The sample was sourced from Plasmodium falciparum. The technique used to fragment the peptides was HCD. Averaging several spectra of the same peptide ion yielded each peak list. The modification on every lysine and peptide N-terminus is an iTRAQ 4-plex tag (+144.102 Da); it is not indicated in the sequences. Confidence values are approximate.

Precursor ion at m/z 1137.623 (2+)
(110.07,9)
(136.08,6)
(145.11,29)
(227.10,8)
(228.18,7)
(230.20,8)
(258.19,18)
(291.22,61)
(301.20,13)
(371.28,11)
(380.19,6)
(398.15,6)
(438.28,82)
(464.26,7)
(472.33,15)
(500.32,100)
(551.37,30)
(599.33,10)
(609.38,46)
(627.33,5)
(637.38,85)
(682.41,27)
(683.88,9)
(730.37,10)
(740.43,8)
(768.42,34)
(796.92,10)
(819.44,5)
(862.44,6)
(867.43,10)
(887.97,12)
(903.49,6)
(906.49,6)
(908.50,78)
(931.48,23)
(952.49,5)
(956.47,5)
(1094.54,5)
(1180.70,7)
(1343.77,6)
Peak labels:
110.07 → imm. H
136.08 → imm. Y
145.11 → tag ion
227.10 → int. PE
230.20 → a1
258.19 → b1
291.22 → y1
371.28 → b2
380.19 → int. LEH
398.15 → int. EHM
438.28 → y2
472.33 → a3
500.32 → b3
551.37 → y3
599.33 → int. YYK
609.38 → a4
637.38 → b4
682.41 → y4
683.88 → b8(2+)
730.37 → int. MYYK
740.43 → a5
768.42 → b5
796.92 → b10(2+)
819.44 → y10(2+)
862.44 → b11(2+)
887.97 → y11(2+)
903.49 → a6
908.50 → y6
931.48 → b6
952.49 → y12(2+)
1094.54 → b7
1180.70 → y7
1343.77 → y8
Possible identities:
- ILEHMYYKPEMLFK 99%
Mods: only the fixed ones
Matched intensity: 94%
Bond coverage: 12 of 13